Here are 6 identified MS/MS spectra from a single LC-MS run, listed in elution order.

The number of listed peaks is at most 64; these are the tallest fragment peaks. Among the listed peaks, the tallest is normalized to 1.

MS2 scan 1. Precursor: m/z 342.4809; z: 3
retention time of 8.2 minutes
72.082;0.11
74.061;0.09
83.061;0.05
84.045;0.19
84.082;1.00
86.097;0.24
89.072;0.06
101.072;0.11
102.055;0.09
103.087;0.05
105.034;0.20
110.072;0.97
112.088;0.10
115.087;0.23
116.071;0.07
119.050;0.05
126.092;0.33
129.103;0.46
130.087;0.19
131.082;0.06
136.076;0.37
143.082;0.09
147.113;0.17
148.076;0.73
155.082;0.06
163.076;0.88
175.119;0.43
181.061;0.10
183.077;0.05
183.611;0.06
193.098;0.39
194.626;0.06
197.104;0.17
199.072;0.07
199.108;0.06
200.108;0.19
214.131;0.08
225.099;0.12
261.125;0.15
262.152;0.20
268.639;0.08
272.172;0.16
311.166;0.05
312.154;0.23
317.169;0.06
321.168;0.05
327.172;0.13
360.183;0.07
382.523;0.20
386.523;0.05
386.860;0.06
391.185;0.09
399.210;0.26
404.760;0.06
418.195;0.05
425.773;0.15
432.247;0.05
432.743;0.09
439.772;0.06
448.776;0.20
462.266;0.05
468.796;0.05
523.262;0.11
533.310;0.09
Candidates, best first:
- EDPDGEHAR	90%
PTMs: none
Chemical formula: C40H60N14O18
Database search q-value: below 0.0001
Measured neutral mass: 1024.421 Da
Order not fixed by the main ion series: E1-D2, P3-A8
Ion assignments: 175.12 -> y1, 391.19 -> y7^2, 261.13 -> y7^3, 102.06 -> a1, 84.05 -> immonium E-H2O, 110.07 -> immonium H, 112.09 -> immonium R-NH3

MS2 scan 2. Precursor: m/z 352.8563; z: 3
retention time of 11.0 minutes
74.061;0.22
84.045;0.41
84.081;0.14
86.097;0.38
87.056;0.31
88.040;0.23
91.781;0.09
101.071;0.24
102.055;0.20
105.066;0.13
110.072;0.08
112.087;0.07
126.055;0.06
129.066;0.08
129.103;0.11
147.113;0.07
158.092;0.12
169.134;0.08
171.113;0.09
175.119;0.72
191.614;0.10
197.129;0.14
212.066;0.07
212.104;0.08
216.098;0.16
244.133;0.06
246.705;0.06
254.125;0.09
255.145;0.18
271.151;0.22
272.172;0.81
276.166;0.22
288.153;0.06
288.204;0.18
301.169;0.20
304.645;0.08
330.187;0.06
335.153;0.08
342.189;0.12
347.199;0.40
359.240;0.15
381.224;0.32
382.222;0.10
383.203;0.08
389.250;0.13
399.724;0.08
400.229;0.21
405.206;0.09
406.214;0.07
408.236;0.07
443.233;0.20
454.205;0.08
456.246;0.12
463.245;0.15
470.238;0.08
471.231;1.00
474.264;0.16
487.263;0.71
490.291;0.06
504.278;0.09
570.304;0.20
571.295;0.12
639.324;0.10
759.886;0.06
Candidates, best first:
- NRAEVSQPR	99%
PTMs: none
Chemical formula: C42H73N17O15
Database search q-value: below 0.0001
Measured neutral mass: 1055.547 Da
Order not fixed by the main ion series: N1-R2
Ion assignments: 175.12 -> y1, 272.17 -> y2, 400.23 -> y3, 487.26 -> y4, 244.13 -> y4^2, 271.15 -> b2, 342.19 -> b3, 471.23 -> b4, 570.30 -> b5, 158.09 -> y1-NH3, 255.15 -> y2-NH3, 382.22 -> y3-H2O, 383.20 -> y3-NH3, 470.24 -> y4-NH3, 463.25 -> y8-NH3^2, 254.13 -> b2-NH3, 454.21 -> b4-NH3, 639.32 -> b6-H2O, 87.06 -> a1, 443.23 -> a4, 216.10 -> internal-SQ, 84.05 -> immonium E-H2O, 101.07 -> immonium Q, 102.06 -> immonium E, 112.09 -> immonium R-NH3

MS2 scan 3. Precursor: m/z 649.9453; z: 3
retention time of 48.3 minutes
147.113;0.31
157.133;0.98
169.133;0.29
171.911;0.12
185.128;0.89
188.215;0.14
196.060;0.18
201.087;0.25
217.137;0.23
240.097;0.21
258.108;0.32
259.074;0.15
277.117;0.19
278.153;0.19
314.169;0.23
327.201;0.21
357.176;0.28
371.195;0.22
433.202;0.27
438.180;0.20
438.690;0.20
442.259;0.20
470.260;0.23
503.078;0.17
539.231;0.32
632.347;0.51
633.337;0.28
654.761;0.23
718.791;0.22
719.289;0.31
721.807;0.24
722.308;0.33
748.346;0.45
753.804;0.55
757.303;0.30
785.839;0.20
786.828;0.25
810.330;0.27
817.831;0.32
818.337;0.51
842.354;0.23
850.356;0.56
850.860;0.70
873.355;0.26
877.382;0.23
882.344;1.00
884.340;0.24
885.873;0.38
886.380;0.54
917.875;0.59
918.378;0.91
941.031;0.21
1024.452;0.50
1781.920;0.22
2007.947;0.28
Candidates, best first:
- LAEQAERYDDM[+15.9949]ATC[+57.0215]MK	99%
PTMs: oxidation on M11 and carbamidomethylation on C14
Chemical formula: C78H126N22O30S3
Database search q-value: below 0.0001
Measured neutral mass: 1946.814 Da
Order not fixed by the main ion series: A5-D10, M11-A12
Ion assignments: 147.11 -> y1, 278.15 -> y2, 438.18 -> y3, 539.23 -> y4, 757.30 -> y6, 753.80 -> y12^2, 817.83 -> y13^2, 917.88 -> y15^2, 185.13 -> b2, 314.17 -> b3, 721.81 -> y12-CH4SO^2, 873.36 -> y14-H2O^2, 885.87 -> y15-CH4SO^2, 157.13 -> a2, 722.31 -> y12-CH4SO^2 isotope, 818.34 -> y13^2 isotope, 886.38 -> y15-CH4SO^2 isotope, 918.38 -> y15^2 isotope

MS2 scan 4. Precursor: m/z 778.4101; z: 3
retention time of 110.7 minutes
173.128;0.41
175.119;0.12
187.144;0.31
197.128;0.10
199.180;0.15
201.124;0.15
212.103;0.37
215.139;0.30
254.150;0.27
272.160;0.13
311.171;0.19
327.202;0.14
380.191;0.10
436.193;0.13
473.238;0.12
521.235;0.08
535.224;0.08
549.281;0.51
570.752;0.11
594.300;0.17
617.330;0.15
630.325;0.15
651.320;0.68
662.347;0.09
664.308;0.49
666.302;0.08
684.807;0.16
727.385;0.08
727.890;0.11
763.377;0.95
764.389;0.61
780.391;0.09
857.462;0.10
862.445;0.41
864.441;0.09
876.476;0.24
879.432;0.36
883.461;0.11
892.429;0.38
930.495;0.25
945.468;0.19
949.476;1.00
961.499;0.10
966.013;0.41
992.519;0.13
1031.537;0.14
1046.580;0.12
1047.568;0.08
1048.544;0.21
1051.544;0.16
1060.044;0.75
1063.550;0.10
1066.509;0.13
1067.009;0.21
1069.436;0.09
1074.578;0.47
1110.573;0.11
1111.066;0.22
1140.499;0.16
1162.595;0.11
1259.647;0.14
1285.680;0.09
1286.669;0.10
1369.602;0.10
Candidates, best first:
- LTGMAFRVPTPNVSVVDLTC[+57.0215]R	99%
PTMs: carbamidomethylation on C20
Chemical formula: C101H169N29O30S2
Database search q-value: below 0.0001
Measured neutral mass: 2332.208 Da
Order not fixed by the main ion series: F6-V8, P9-T10, T19-C20
Ion assignments: 175.12 -> y1, 436.19 -> y3, 549.28 -> y4, 664.31 -> y5, 763.38 -> y6, 862.45 -> y7, 949.48 -> y8, 1048.54 -> y9, 1162.60 -> y10, 1259.65 -> y11, 630.33 -> y11^2, 930.50 -> y16^2, 966.01 -> y17^2, 1031.54 -> y18^2, 1060.04 -> y19^2, 1110.57 -> y20^2, 215.14 -> b2, 272.16 -> b3, 876.48 -> b8, 1074.58 -> b10, 1285.68 -> b12, 197.13 -> b2-H2O, 254.15 -> b3-H2O, 727.39 -> b14-H2O^2, 187.14 -> a2, 1046.58 -> a10, 212.10 -> internal-PN, 311.17 -> internal-PNV, 727.89 -> b14-H2O^2 isotope, 1111.07 -> y20^2 isotope

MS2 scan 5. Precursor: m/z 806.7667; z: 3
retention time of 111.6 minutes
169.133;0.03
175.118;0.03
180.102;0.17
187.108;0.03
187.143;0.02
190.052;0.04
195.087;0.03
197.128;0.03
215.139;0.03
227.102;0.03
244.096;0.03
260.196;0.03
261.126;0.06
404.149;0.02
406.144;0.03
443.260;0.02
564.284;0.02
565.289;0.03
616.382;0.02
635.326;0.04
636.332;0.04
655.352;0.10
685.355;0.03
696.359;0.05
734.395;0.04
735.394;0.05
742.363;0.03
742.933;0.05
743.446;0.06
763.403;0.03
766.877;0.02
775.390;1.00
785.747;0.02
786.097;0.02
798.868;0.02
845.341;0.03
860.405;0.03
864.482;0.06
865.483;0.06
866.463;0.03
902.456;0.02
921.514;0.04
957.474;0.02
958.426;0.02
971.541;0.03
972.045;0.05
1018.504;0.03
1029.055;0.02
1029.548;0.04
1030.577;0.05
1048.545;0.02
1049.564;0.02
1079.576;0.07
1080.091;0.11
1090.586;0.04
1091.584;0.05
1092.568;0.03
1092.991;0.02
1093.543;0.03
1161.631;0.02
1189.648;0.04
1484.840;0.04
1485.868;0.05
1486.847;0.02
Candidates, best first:
- LM[+15.9949]TDTINEPILLC[+57.0215]RFPVEIK	90%
PTMs: oxidation on M2 and carbamidomethylation on C13
Chemical formula: C108H180N26O32S2
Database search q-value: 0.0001
Measured neutral mass: 2417.278 Da
Order not fixed by the main ion series: L1-M2, T5-I6, N7-E8, P9-L11, L12-E18, I19-K20
Ion assignments: 260.20 -> y2, 1161.63 -> y9, 742.93 -> y12^2, 864.48 -> y14^2, 971.54 -> y16^2, 1029.06 -> y17^2, 1079.58 -> y18^2, 261.13 -> b2, 197.13 -> b2-CH4SO, 957.47 -> b16-NH3^2, 972.05 -> y16^2 isotope, 1029.55 -> y17^2 isotope

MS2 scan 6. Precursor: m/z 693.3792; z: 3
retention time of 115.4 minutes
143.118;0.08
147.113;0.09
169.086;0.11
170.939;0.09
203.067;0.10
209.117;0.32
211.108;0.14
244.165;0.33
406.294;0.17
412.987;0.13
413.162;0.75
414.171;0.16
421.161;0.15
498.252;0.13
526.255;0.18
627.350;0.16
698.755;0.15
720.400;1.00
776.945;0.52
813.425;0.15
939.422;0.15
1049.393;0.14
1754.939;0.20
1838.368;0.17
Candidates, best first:
- [-17.0265]-QVSDLISVLREANQAINPK	90%
PTMs: cyclisation to pyroglutamate on the N-terminus
Chemical formula: C90H152N26O30
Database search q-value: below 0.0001
Measured neutral mass: 2077.116 Da
Order not fixed by the main ion series: Q1-V2, S3-D4, S7-V8, L9-N17
Ion assignments: 147.11 -> y1, 244.17 -> y2, 627.35 -> y11^2, 720.40 -> y13^2, 776.95 -> y14^2, 211.11 -> b2, 413.16 -> b4, 526.26 -> b5, 498.25 -> a5, 203.07 -> internal-SD

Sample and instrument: The biological material was derived from Mus musculus. Frozen retinas ground in liquid nitrogen, lysed in SDC buffer, reduced with TCEP, alkylated with chloroacetamide, digested with Lys-C and trypsin, desalted on C18; label-free DDA LC-MS/MS on Q Exactive, MaxQuant/MaxLFQ quantification. Sample conditions: material: retina; genotype: Pde6b rd10 homozygous; health: retinitis pigmentosa model; time: postnatal day 38; setting: dark rearing to postnatal day 28, then cyclic light rearing for 9 days; sex: male. Digestion enzyme: trypsin. MS instrument: Q Exactive | fragmentation: HCD.